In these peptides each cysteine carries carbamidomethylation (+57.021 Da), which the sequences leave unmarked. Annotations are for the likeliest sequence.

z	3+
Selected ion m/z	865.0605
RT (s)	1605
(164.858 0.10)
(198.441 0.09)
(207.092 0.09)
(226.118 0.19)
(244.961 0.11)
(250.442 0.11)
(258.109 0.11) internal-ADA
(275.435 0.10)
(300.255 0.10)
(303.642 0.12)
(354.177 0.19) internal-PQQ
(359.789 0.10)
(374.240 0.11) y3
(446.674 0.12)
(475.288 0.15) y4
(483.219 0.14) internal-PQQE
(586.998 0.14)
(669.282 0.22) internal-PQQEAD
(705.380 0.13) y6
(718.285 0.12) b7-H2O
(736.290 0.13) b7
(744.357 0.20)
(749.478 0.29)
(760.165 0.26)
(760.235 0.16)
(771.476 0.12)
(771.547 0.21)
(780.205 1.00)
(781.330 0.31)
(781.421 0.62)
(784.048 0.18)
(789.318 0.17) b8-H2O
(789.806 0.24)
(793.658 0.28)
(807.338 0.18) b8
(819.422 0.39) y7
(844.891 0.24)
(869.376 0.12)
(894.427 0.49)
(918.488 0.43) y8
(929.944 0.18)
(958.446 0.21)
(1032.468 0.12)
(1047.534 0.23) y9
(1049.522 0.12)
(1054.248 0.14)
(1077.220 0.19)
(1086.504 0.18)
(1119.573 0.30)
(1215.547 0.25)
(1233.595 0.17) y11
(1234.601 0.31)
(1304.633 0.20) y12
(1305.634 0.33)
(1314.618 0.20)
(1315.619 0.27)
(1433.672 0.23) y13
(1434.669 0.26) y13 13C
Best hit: SCTQSATAPQQEADAEVNTETLNK
Chance of being right: 0.90
Also possible: n/a
PTMs: only the fixed ones
Calculated monoisotopic mass: 2592.1610 Da
Precursor mass error: -0.5 ppm
Matched intensity: 29%
Cleavages seen: 11 of 23
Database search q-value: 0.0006
Source protein: MYND-type zinc finger-containing chromatin reader ZMYND8 (ZMYND8, Q9ULU4)
Neutral mass: 2592.160 Da

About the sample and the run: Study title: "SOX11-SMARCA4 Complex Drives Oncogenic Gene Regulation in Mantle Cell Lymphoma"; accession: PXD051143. Sample organism: Homo sapiens. Sample conditions: strain: JVM2; material: nuclear protein extract; genotype: BioID2 only (control); treatment: doxycycline 0.1 ug/mL and biotin 50 uM; time: 24 h; extract: streptavidin pull-down of biotinylated proteins. Digested with trypsin. The fragmentation method was HCD, and the measurements were made on Orbitrap Fusion Lumos.